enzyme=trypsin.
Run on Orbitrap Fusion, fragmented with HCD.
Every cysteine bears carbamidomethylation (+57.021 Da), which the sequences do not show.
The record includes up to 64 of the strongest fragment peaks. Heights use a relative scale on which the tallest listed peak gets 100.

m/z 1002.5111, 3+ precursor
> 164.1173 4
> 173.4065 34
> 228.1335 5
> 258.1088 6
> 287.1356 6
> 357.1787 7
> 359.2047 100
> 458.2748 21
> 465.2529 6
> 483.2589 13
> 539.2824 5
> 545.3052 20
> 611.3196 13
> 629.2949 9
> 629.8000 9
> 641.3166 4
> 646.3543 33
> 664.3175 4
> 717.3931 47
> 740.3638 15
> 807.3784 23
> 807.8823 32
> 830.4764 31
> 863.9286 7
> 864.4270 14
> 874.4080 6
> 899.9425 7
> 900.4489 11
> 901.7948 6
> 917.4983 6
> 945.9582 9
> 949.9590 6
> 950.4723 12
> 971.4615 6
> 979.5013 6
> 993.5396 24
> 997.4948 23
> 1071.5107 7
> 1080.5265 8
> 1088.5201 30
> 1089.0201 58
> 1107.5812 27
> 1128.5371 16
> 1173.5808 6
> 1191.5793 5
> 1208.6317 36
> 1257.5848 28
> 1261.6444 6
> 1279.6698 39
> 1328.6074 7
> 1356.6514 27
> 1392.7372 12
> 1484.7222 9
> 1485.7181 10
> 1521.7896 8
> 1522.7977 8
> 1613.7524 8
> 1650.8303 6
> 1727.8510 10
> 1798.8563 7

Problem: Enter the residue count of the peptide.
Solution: Number of residues: 30.

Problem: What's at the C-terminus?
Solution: R, that is, arginine.

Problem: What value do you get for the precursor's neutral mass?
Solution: With 1.00728 as the proton mass, (m/z − 1.00728) × 3 = 3004.511 Da.

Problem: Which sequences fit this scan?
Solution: AGASPVGAESGLMEVQELATNYLATSVPSR
Confidence in the match: 90%

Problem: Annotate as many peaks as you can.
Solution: 228.1335: VQ internal | 258.1088: QE internal | 287.1356: b4 | 357.1787: EVQ internal | 359.2047: y3 | 458.2748: y4 | 465.2529: b6-H2O | 483.2589: b6 | 545.3052: y5 | 611.3196: b8 | 646.3543: y6 | 717.3931: y7 | 740.3638: b9 | 830.4764: y8 | 993.5396: y9 | 997.4948: b12 | 1107.5812: y10 | 1128.5371: b13 | 1208.6317: y11 | 1257.5848: b14 | 1261.6444: y12-H2O | 1279.6698: y12 | 1356.6514: b15 | 1392.7372: y13 | 1484.7222: b16 | 1485.7181: b16 iso1 | 1521.7896: y14 | 1522.7977: y14 iso1 | 1613.7524: b17

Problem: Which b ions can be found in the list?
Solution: b4, b6, b8, b9, b12, b13, b14, b15, b16 and b17.

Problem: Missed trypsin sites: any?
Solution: Missed sites: 0.